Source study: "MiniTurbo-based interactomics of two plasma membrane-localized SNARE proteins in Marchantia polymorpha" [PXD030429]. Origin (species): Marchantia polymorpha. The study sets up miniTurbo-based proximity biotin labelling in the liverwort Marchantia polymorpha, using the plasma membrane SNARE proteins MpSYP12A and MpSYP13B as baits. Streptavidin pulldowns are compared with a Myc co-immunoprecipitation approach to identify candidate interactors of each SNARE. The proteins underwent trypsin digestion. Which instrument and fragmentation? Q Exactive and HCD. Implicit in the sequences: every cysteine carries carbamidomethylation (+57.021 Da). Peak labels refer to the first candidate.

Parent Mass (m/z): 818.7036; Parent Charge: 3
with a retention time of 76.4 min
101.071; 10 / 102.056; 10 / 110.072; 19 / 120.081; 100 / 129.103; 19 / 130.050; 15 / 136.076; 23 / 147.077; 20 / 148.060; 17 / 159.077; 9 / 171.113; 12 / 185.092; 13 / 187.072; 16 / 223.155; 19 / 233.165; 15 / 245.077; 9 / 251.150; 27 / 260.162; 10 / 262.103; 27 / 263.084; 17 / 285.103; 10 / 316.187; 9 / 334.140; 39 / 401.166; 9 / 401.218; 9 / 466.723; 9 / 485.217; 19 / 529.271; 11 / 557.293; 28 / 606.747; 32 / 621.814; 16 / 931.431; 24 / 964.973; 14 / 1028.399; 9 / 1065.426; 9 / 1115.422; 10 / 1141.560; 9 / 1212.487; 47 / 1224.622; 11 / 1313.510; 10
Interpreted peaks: 148.06 y1 +E, 263.08 y2 +D, 1028.40 y8, 1115.42 y9 +S, 1212.49 y10 +P, 606.75 y10²⁺, 187.07 b2 +AD, 334.14 b3 +F, 931.43 b8, 1141.56 b10 +PL, 621.81 b11²⁺ +T, 130.05 y1-H2O, 245.08 y2-H2O, 1224.62 b11-H2O, 159.08 a2, 185.09 int(PS), 223.16 int(LH-CO), 251.15 int(LH), 285.10 int(HM[+15.9949]), 401.17 int(PSTD), 485.22 int(SLHM[+15.9949]), 102.06 imm E, 110.07 imm H, 120.08 imm F
Peptide: ADFISLHM[+15.9949]PLTPSTDKCFNDE
Confidence in the match: 90%
Not ruled out: -
Modifications: oxidation on M8
Elemental formula: C106H160N26O37S2
Theoretical neutral mass: 2453.0879 Da
Bonds covered: 9 of 20
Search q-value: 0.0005
From protein: D-3-phosphoglycerate dehydrogenase (AXG93_1333s1150, A0A176WQX5)
Protein's organism: Marchantia polymorpha
Observed mass: 2453.089 Da